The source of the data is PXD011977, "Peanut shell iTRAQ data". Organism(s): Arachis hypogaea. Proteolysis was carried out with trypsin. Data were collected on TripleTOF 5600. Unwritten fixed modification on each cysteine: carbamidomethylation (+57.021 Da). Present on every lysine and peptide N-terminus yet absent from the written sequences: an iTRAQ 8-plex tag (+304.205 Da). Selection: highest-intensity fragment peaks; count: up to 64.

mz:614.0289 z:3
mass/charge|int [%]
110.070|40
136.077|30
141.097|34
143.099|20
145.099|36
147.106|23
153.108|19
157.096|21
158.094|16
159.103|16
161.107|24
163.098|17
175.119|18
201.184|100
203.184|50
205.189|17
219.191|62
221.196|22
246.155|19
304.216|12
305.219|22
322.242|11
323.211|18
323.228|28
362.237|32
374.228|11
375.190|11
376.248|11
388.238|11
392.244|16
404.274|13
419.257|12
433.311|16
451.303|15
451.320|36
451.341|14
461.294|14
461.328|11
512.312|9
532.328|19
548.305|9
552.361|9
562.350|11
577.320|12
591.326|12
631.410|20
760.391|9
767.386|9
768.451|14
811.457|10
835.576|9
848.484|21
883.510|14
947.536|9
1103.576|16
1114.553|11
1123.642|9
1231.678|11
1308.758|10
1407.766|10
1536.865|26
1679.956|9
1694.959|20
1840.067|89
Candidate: GVAVSSVEEARK (0.90)
Modifications: only the fixed ones
Explained intensity: 10%
Bond coverage: 5 of 11
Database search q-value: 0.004
Marked peaks: {"y1": 451.320, "b1": 362.237, "b4": 631.410, "a2": 433.311, "y2^2": 304.216, "y9": 1308.758}